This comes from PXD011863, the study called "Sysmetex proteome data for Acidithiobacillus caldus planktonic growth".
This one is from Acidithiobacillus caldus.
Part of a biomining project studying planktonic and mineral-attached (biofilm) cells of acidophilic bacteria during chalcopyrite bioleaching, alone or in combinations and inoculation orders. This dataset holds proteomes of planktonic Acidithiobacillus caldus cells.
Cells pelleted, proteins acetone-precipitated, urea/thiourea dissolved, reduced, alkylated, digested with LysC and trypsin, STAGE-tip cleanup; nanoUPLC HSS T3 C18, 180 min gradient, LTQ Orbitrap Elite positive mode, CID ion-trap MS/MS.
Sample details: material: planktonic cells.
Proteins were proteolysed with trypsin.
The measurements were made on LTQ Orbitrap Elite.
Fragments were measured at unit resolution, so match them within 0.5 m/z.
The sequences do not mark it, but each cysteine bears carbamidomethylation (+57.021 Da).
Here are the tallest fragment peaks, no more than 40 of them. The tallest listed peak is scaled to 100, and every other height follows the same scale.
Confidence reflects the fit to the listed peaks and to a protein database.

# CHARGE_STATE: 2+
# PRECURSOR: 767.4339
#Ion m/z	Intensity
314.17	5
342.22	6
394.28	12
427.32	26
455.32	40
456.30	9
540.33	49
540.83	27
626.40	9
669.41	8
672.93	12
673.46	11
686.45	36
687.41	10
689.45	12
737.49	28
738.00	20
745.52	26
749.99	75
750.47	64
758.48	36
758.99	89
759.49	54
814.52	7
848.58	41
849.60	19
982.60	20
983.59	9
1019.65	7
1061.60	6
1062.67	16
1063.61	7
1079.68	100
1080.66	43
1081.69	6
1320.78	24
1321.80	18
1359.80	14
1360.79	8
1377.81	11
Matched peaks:
m/z 686.45: y6
m/z 814.52: y7 +K
m/z 982.60: y9 +PA
m/z 1079.68: y10 +P
m/z 540.33: y10^2
m/z 1320.78: y13 +GAL
m/z 342.22: b4
m/z 455.32: b5 +L
m/z 848.58: b9
m/z 1359.80: b14
m/z 669.41: y6-17
m/z 1061.60: y10-18
m/z 1062.67: y10-17
m/z 314.17: a4
m/z 427.32: a5
m/z 758.48: parent-18^2
m/z 456.30: b5 13C
m/z 687.41: y6 13C
m/z 849.60: b9 13C
m/z 983.59: y9 13C
m/z 1063.61: y10-17 13C
m/z 1080.66: y10 13C
m/z 1321.80: y13 13C
m/z 1360.79: b14 13C
Rank 1: GRGALPPAKPTGQQR
Conf.: secure, 99%
Modified residues: none
Theoretical neutral mass: 1532.8536 Da
Intensity explained: 55%
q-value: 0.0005
Source protein: Carboxysome shell protein (BAE27_10680, A0A1E7YL28)
Residues: 168-182
Species: Acidithiobacillus caldus
Stretches of unproven order: G1-R2, G3-A4, P7-A8, P10-Q14